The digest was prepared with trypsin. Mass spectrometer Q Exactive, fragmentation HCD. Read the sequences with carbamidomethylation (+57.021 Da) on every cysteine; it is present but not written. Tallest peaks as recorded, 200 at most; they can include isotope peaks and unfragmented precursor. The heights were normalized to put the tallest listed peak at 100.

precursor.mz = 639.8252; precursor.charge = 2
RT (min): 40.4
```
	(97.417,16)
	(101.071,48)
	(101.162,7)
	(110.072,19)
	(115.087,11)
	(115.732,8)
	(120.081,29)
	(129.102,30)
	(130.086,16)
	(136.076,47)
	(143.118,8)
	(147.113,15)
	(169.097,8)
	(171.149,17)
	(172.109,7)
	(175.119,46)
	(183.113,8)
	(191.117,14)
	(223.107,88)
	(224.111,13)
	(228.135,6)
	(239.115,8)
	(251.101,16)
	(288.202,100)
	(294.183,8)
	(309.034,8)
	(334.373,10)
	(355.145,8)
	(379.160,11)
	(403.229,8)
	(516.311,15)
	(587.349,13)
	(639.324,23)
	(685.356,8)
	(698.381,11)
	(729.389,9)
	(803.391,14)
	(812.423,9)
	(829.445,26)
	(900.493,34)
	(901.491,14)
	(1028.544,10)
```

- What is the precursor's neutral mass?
  The value is 1277.636 Da, the product of (m/z − 1.00728) and 2.

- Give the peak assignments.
  175.119 = y1; 288.202 = y2; 403.229 = y3; 516.311 = y4; 587.349 = y5; 294.183 = y5++; 829.445 = y7; 698.381 = y6-NH3; 812.423 = y7-NH3; 379.160 = YQS internal; 101.071 = Q immonium; 136.076 = Y immonium

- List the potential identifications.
  AYQSNQALDIR
Estimated confidence: confident, 99%

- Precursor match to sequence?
  -0.4 ppm, based on a calculated m/z of 639.8255.